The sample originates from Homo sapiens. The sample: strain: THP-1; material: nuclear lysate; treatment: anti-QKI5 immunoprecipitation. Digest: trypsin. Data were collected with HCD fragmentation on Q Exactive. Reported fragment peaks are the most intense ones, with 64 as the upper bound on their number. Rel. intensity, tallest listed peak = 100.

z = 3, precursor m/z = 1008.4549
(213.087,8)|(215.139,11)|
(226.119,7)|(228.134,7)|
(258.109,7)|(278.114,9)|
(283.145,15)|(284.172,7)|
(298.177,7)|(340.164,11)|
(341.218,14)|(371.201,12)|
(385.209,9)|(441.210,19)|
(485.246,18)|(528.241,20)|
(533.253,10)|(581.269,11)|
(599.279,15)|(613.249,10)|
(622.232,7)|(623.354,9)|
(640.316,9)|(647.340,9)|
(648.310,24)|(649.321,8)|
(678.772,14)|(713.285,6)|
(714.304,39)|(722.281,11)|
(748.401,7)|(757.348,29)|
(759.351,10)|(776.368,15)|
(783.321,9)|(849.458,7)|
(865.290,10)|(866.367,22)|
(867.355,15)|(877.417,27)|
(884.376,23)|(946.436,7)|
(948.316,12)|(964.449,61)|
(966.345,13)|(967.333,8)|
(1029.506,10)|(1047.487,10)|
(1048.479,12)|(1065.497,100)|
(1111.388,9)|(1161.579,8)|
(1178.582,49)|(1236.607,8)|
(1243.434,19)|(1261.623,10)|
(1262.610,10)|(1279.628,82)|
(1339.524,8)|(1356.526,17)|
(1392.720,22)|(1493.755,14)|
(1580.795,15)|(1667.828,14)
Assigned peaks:
284.172,y2 +HK
371.201,y3 +S
485.246,y4 +N
648.310,y5 +Y
776.368,y6 +Q
877.417,y7 +T
964.449,y8 +S
1065.497,y9 +T
533.253,y9^2
1178.582,y10 +L
1279.628,y11 +T
640.316,y11^2
1392.720,y12 +L
1493.755,y13 +T
1580.795,y14 +S
1667.828,y15 +S
1029.506,y18^2 +YNL
441.210,b4
528.241,b5 +S
599.279,b6 +A
714.304,b7 +D
865.290,b8 +C[Trioxidation]
966.345,b9 +T
1356.526,b12 +YNL
759.351,y6-NH3
946.436,y8-H2O
1047.487,y9-H2O
1048.479,y9-NH3
1261.623,y11-H2O
1262.610,y11-NH3
581.269,b6-H2O
1111.388,b10-H2O
1339.524,b12-NH3
215.139,int TL
226.119,int PQ
228.134,int NL
278.114,int YN
340.164,int PQN
Plausible peptides:
#1 TPQNSADC[Trioxidation]TYNLSSTLTLTSTQYNSHK (85%)
Mods: trioxidation on C8
Monoisotopic mass: 3022.3462 Da
Precursor error: -1.1 ppm
Matched intensity: 71%
Observed mass: 3022.343 Da
Order not shown by the fragments: T1-N4, Y10-L12, H26-K27